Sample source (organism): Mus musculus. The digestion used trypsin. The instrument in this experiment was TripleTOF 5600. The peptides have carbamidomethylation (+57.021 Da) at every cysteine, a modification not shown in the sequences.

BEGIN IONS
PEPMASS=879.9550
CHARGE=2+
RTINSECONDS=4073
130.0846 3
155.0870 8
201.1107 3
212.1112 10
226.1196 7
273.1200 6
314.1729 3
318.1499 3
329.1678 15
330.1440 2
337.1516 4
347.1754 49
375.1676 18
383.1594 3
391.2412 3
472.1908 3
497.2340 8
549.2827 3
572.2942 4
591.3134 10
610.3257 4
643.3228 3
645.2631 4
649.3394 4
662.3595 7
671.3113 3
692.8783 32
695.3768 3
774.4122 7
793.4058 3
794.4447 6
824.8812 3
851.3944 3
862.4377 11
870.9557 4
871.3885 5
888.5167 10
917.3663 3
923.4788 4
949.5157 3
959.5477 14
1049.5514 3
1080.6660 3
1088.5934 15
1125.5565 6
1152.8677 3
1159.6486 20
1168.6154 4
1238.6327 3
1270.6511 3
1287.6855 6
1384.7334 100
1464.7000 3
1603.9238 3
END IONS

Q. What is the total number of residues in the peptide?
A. 17 residues.

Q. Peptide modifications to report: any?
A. Modifications to report: none.

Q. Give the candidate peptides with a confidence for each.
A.
- GPGYPQAEALLAEAMLK (confidence 99%)

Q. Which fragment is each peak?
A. 130.0846 -> y1-NH3, 226.1196 -> internal-PQ, 375.1676 -> b4, 391.2412 -> y3, 497.2340 -> internal-PQAEA, 591.3134 -> y5, 662.3595 -> y6, 671.3113 -> b7, 692.8783 -> y13++, 774.4122 -> y14++, 870.9557 -> parent-H2O++, 871.3885 -> b9, 888.5167 -> y8, 959.5477 -> y9, 1088.5934 -> y10, 1159.6486 -> y11, 1168.6154 -> b12, 1270.6511 -> y12-NH3, 1287.6855 -> y12, 1384.7334 -> y13

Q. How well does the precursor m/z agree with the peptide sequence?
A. Theoretical m/z 879.9584; mass error -3.8 ppm.

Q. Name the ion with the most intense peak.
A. The ion observed at m/z 1384.7334 is y13. It represents the last 13 residues (PQAEALLAEAMLK), charge 1+.

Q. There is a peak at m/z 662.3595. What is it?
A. Identity of m/z 662.3595: y6 - the last 6 residues (AEAMLK), charge 1+.